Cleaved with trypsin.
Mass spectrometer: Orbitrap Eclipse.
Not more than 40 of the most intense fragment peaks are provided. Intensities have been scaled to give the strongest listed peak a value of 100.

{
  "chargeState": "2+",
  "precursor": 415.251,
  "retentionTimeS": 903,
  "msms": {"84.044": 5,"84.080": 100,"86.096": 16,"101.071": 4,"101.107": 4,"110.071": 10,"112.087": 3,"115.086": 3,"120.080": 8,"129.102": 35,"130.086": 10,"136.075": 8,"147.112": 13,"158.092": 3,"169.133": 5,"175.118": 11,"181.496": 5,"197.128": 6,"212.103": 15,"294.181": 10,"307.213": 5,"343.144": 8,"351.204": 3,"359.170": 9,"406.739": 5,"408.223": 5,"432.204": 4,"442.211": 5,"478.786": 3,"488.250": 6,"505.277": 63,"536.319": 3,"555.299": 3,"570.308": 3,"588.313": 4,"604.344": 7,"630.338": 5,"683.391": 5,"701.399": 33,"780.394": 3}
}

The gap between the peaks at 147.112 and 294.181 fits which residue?
Subtraction gives 147.069, which matches the residue mass of phenylalanine (F) (147.068).

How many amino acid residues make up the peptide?
Number of residues: 7.

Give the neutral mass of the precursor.
Neutral mass: 828.487 Da; formula: (m/z − 1.00728) × 2.

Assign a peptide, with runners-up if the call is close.
#1 KPVPNFK - 99%

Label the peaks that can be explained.
y1 +K	147.112
y2 +F	294.181
y3 +N	408.223
y4 +P	505.277
y5 +V	604.344
y6 +P	701.399
y6++	351.204
b5	536.319
b6 +F	683.391
y1-H2O	129.102
y1-NH3	130.086
y4-NH3	488.250
b3-H2O	307.213
a1	101.107
p-NH3++	406.739
int PNF	359.170
imm(K-NH3)	84.080
imm(F)	120.080